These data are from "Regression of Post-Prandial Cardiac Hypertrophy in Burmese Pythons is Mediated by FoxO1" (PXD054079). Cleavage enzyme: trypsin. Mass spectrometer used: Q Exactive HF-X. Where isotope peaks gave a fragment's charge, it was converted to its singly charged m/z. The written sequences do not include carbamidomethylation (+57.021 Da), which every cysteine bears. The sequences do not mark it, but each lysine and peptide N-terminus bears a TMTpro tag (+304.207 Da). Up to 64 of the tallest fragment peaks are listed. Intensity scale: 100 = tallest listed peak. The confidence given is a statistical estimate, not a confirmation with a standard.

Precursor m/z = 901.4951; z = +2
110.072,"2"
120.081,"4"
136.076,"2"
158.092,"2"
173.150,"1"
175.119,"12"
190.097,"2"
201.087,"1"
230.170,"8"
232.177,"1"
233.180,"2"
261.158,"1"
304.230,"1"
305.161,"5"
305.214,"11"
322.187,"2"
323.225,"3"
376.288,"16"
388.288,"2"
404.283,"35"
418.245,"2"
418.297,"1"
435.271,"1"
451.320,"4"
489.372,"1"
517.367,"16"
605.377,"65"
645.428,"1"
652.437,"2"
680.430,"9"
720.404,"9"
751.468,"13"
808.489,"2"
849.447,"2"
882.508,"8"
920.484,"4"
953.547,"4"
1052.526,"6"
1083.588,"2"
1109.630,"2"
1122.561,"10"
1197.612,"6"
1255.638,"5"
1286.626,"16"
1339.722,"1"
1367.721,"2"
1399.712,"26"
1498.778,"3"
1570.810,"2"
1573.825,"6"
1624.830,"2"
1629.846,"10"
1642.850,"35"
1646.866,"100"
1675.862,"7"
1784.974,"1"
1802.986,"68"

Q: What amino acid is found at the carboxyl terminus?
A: Residue: arginine (R).

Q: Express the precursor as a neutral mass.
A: M = (m/z − 1.00728) × 2 = 1800.976 Da.

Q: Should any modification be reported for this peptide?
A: The answer is no.

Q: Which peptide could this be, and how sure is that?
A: VIYAMAEDGLLFR - very high

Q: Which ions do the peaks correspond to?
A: y1 at 175.119, y2 at 322.187, y3 at 435.271, y5 at 605.377, y6 at 720.404, y7 at 849.447, y8 at 920.484, y10 at 1122.561, b1 at 404.283, b2 at 517.367, b3 at 680.430, b4 at 751.468, b5 at 882.508, b6 at 953.547, b8 at 1197.612, b10 at 1367.721, y1-NH3 at 158.092, y2-NH3 at 305.161, y3-NH3 at 418.245, a1 at 376.288, a2 at 489.372, a3 at 652.437, a10 at 1339.722, AE internal at 201.087, LF internal at 261.158, immonium F at 120.081, immonium Y at 136.076, whole tag at 305.214

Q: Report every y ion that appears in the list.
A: y1, y2, y3, y5, y6, y7, y8 and y10.

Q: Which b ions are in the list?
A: b1, b2, b3, b4, b5, b6, b8 and b10.

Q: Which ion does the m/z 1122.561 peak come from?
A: m/z 1122.561 corresponds to y10, i.e. the last 10 residues (AMAEDGLLFR), charge 1+.

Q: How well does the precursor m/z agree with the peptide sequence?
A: The m/z should be 901.4957 in theory, so the error is -0.7 ppm.